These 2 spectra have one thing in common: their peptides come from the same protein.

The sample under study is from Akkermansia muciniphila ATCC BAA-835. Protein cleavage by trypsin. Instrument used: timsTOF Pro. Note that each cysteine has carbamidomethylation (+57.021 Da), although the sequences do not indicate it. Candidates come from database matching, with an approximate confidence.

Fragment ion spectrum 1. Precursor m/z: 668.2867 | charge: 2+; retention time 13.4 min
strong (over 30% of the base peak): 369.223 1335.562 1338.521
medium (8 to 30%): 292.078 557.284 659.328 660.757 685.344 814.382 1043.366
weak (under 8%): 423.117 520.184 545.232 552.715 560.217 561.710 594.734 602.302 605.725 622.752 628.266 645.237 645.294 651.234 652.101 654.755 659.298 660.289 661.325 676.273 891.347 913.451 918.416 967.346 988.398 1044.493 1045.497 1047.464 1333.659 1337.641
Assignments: 369.223 y3+ +PPR, 557.284 y5+ +GM, 685.344 y6+ +Q, 814.382 y7+ +E, 913.451 y8+ +V, 1044.493 y9+ +M, 292.078 b2+ +MC, 423.117 b3+ +M, 651.234 b5+ +VE, 967.346 b8+ +QGM, 1335.562 precursor+, 520.184 internal-CMVE, 1045.497 y9+ 13C
Sequence: MCMVEQGMPPR (99%)

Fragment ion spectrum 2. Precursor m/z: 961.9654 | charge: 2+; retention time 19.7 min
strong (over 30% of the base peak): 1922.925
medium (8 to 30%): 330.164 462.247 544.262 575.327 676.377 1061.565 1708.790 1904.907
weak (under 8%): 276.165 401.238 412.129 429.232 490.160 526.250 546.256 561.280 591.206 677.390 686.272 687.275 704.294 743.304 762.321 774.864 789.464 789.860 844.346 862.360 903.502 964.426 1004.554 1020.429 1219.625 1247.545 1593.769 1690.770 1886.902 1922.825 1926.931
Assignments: 276.165 y2+ +TR, 462.247 y3+ +W, 575.327 y4+ +L, 676.377 y5+ +T, 789.464 y6+ +I, 903.502 y7+ +N, 1004.554 y8+ +T, 1061.565 y9+ +G, 1219.625 y11+ +GT, 1593.769 y14+ +VDC, 1708.790 y15+ +D, 330.164 b3+ +TID, 429.232 b4+ +V, 544.262 b5+ +D, 704.294 b6+ +C, 862.360 b8+ +GT, 1020.429 b10+ +GT, 1247.545 b12+ +NI, 1690.770 y15-H2O+, 526.250 b5-H2O+, 686.272 b6-H2O+, 743.304 b7-H2O+, 844.346 b8-H2O+, 401.238 a4+, 1922.925 precursor+, 490.160 internal-DVDC
Sequence: TIDVDCGTGTNITLWTR (99%)

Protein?
Ferredoxin (Amuc_1611, B2ULY7).

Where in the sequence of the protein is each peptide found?
MCMVEQGMPPR (46-56), TIDVDCGTGTNITLWTR (242-258).

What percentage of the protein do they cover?
Sequence coverage: 28/560 residues, 5%.